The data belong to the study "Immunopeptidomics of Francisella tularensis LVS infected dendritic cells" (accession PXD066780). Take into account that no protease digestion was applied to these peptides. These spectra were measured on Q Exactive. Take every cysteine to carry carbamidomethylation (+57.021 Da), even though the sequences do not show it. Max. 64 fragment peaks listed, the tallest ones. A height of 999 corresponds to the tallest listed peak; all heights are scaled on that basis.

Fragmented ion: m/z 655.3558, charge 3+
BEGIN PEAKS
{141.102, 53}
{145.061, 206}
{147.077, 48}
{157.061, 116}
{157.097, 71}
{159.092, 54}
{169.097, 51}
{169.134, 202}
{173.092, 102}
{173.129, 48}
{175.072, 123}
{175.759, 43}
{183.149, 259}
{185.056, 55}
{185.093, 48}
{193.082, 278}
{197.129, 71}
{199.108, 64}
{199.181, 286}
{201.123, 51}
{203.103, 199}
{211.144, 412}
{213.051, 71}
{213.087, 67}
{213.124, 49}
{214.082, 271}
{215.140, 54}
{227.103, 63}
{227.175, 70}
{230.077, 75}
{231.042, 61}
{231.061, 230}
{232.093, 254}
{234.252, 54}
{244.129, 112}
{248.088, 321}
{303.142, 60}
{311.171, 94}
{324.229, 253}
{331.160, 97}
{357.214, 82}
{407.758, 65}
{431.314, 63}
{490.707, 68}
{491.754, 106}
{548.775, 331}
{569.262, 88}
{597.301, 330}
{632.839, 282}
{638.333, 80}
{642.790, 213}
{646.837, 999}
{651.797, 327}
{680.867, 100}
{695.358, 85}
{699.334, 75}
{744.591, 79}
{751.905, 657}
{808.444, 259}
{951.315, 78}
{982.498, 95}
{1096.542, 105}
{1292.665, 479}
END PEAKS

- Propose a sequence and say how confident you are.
  KVEPYEVHNPVPLIVGSS
Estimated probability: 0.99

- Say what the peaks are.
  {"646.837": "b11²⁺", "751.905": "b13²⁺", "1292.665": "b11", "211.144": "b2-NH3", "548.775": "b9²⁺", "597.301": "b10²⁺", "199.181": "int. LI-CO", "193.082": "y2", "808.444": "b14²⁺", "232.093": "y3-H2O", "324.229": "int. PLI", "145.061": "int. GS", "169.134": "int. PV-CO", "175.072": "y2-H2O", "244.129": "int. VGS", "491.754": "b8²⁺", "1096.542": "b9", "331.160": "y4-H2O", "982.498": "b8", "311.171": "int. NPV", "695.358": "b12²⁺", "357.214": "b3", "157.097": "int. VG", "197.129": "int. PV", "227.175": "int. LI", "199.108": "int. EP-CO", "227.103": "int. EP"}